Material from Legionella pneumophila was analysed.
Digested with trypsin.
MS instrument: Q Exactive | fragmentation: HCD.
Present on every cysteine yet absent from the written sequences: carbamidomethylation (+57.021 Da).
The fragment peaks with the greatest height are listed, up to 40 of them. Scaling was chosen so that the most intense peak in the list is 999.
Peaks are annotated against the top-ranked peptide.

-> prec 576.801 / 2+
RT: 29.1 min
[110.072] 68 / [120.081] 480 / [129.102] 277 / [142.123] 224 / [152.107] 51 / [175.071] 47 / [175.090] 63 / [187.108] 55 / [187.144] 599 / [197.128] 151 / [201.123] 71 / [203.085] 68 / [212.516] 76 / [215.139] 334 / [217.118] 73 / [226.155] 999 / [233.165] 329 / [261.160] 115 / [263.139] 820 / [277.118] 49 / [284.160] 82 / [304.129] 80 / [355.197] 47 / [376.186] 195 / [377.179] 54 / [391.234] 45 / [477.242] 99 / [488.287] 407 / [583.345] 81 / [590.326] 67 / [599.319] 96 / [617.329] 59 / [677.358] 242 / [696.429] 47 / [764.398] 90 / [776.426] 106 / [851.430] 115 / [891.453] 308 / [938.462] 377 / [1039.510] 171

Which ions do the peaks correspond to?
* 263.139 = y2 +PF
* 391.234 = y3 +K
* 488.287 = y4 +P
* 617.329 = y5 +E
* 764.398 = y6 +F
* 851.430 = y7 +S
* 938.462 = y8 +S
* 1039.510 = y9 +T
* 215.139 = b2 +IT
* 599.319 = y5-H2O
* 197.128 = b2-H2O
* 284.160 = b3-H2O
* 187.144 = a2
* 175.071 = int SS
* 226.155 = int PK
* 277.118 = int FE
* 355.197 = int EPK
* 120.081 = immonium F

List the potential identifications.
ITSSFEPKPF (prob. 99%)

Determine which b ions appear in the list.
b2.